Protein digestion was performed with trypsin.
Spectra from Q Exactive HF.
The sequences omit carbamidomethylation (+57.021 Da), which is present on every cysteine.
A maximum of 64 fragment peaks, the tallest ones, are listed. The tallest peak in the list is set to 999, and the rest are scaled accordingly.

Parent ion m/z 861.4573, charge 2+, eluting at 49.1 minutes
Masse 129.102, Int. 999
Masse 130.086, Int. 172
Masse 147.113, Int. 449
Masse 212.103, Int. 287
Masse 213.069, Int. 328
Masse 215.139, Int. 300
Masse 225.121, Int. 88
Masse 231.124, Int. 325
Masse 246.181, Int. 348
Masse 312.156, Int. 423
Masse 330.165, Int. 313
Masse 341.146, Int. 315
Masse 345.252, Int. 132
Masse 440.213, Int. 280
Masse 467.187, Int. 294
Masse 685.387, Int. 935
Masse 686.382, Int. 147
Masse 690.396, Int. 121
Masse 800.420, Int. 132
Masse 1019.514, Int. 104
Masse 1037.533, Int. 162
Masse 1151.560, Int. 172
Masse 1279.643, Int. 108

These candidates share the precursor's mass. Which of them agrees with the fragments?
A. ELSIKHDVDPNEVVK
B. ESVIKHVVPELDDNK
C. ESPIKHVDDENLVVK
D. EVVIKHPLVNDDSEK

A
For the b and y ions, the match counts are 9 for A, 1 for B, 3 for C and 1 for D.

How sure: almost certain
What each peak is:
m/z 129.102: y1-H2O+
m/z 130.086: y1-NH3+
m/z 147.113: y1+
m/z 212.103: int. PN
m/z 215.139: a2+
m/z 225.121: b2-H2O+
m/z 246.181: y2+
m/z 312.156: b3-H2O+
m/z 330.165: b3+
m/z 341.146: int. PNE
m/z 345.252: y3+
m/z 440.213: int. PNEV
m/z 467.187: int. HDVD
m/z 685.387: y6+
m/z 690.396: b6-H2O+
m/z 800.420: y7+
m/z 1019.514: b9-H2O+
m/z 1037.533: b9+
m/z 1151.560: y10+
m/z 1279.643: y11+